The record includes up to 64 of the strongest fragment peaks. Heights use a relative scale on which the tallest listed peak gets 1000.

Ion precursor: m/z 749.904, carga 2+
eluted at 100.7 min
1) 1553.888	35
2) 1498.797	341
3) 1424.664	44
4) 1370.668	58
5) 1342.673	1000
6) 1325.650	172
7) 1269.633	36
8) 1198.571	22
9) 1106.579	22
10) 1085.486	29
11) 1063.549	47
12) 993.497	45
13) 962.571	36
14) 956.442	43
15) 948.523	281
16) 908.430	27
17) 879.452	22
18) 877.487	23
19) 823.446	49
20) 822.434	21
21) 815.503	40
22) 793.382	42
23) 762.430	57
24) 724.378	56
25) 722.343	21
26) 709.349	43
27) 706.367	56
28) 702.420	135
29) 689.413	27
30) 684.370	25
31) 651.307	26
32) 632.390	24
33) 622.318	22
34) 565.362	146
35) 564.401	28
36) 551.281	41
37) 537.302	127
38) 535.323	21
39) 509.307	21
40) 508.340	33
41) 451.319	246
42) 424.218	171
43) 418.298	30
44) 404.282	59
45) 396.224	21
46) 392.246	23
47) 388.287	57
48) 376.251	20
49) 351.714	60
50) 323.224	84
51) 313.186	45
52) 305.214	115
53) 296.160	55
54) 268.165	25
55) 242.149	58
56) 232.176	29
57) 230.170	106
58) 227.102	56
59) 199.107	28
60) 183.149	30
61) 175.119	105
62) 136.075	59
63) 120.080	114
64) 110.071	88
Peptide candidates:
  (tmtpro)-MDASLGNLFAR | confident
PTMs: a TMTpro tag on the N-terminus | Molecular formula: C59[13C]7H108N16[15N]2O19S | Calculated monoisotopic mass: 1497.7934 Da | Share of listed intensity explained: 25% | Cleavages seen: 9 of 10 | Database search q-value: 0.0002 | Residues whose order the peaks leave open: F9-A10
Annotation: 120.08: imm(F) | 175.12: y1 | 305.21: tag ion | 551.28: b2 | 622.32: b3 | 709.35: b4 | 822.43: b5 | 877.49: y8 | 879.45: b6 | 948.52: y9 | 993.50: b7 | 1063.55: y10 | 1106.58: b8 | 1498.80: precursor

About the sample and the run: Taxonomy: Mus musculus. Recorded for this sample: material: chondrocytes; extract: total protein (unenriched); fraction: 01. enzyme=trypsin. Data acquired on Orbitrap Fusion Lumos.